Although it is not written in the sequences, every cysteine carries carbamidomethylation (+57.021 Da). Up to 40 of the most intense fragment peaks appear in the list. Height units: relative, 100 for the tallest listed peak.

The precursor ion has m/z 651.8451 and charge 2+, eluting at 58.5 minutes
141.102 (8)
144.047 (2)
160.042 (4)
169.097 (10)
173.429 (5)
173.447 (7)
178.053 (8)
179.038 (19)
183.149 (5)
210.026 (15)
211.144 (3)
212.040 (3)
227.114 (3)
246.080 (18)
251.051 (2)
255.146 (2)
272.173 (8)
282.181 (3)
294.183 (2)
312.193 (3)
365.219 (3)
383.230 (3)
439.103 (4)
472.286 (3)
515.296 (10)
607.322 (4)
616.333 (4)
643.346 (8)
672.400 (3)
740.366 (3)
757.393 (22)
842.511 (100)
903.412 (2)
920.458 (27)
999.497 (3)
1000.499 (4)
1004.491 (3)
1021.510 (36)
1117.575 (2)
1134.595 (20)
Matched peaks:
mz,ion
141.102,a2
169.097,b2
183.149,PL-CO internal
211.144,PL internal
255.146,y2-NH3
272.173,y2
282.181,b3
294.183,PLT-H2O internal
312.193,PLT internal
365.219,b4-H2O
383.230,b4
515.296,y5
607.322,y11-H2O++
616.333,y11++
643.346,y6
740.366,y7-NH3
757.393,y7
920.458,y8
1004.491,y9-NH3
1021.510,y9
1117.575,y10-NH3
1134.595,y10
First choice: APLTYNQGSVPR (0.99)
Formula: C57H91N17O18
Calculated mass: 1301.6728 Da
Precursor error: +2.2 ppm
Intensity explained: 48%
Cleavages seen: 8 of 11
From protein: Dual specificity testis-specific protein kinase 1 (Tesk1, O70146)
Protein positions: 327-338
Organism: Mus musculus
Order taken from the database: G8-V10, P11-R12

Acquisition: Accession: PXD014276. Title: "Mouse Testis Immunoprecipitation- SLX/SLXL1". The sample was obtained from Mus musculus. Sample conditions: material: testis lysate; treatment: SLX/SLXL1 antibody immunoprecipitation. Protease: trypsin. These are HCD spectra.